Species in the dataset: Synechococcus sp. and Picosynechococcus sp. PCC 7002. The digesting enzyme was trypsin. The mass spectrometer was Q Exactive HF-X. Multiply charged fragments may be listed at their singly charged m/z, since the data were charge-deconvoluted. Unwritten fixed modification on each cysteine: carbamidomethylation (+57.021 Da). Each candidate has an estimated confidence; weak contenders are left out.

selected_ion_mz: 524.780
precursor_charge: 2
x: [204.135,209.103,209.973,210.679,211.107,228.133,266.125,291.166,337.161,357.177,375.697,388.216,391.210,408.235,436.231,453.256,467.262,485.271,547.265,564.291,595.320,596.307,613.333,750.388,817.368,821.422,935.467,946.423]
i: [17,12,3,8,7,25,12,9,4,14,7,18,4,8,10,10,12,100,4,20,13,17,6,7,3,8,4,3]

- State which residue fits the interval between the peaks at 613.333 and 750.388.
  A difference of 137.055 is observed; it matches histidine (H), residue mass 137.059.

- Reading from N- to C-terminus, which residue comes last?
  The residue is lysine (K).

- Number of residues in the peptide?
  Length: 10 residues.

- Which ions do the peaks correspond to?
  204.135 y2, 209.103 int(AH), 211.107 b2-NH3, 228.133 b2, 266.125 int(HQ), 291.166 y3, 337.161 int(AHQ), 375.697 y7 2+, 388.216 y4, 408.235 a4, 436.231 b4, 467.262 y5-H2O, 485.271 y5, 547.265 b5-NH3, 564.291 b5, 595.320 y6-H2O, 596.307 y6-NH3, 613.333 y6, 750.388 y7, 821.422 y8, 935.467 y9

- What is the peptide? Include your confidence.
  - LNAHQPPSGK | near certain

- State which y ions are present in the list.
  y2, y3, y4, y5, y6, y7, y8 and y9.

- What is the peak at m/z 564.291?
  The peak at m/z 564.291 belongs to b5, i.e. the first 5 residues (LNAHQ), charge 1+.

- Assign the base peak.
  The peak at m/z 485.271 belongs to y5, i.e. the last 5 residues (PPSGK), charge 1+.